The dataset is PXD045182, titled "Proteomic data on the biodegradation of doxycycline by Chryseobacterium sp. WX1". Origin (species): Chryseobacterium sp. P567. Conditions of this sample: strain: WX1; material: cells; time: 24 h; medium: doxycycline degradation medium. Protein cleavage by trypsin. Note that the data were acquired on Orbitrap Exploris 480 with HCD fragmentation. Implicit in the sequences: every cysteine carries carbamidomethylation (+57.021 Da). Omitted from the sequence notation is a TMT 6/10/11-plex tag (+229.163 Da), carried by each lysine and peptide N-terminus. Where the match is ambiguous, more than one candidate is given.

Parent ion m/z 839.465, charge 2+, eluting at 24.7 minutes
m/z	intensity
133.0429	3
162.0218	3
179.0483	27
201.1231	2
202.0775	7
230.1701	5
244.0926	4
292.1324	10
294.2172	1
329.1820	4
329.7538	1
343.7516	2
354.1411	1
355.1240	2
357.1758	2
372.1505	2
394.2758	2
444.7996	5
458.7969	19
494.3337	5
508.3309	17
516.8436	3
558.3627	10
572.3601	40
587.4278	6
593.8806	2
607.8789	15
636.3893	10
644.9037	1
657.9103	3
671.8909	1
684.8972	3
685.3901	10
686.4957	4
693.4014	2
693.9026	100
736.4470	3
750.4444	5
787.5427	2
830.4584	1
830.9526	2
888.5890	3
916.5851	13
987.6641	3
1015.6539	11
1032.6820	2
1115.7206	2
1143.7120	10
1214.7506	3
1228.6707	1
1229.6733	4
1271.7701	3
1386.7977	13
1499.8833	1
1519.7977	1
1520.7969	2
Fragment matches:
  133.0429 Imm-C(cam)
  179.0483 y_1
  201.1231 internal VT
  230.1701 whole tag
  244.0926 internal AGD
  292.1324 y_2
  357.1758 internal EVQ
  372.1505 internal QAGD
  508.3309 b_5^2
  572.3601 b_6^2
  587.4278 b_1
  607.8789 b_7^2
  636.3893 b_8^2
  684.8972 b_9-18^2
  685.3901 b_9-17^2
  686.4957 b_2
  693.9026 b_9^2
  750.4444 b_10^2
  787.5427 b_3
  830.4584 precursor-18^2
  830.9526 precursor-17^2
  888.5890 a_4
  916.5851 b_4
  987.6641 a_5
  1015.6539 b_5
  1115.7206 a_6
  1143.7120 b_6
  1214.7506 b_7
  1271.7701 b_8
  1386.7977 b_9
  1499.8833 b_10
Match: KVTEVQAGDIC
Estimated confidence: very strong
Other contenders: -
PTMs: only the fixed ones | Theoretical neutral mass: 1676.9173 Da | Intensity explained: 79% | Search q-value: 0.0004 | Residues whose order the peaks leave open: none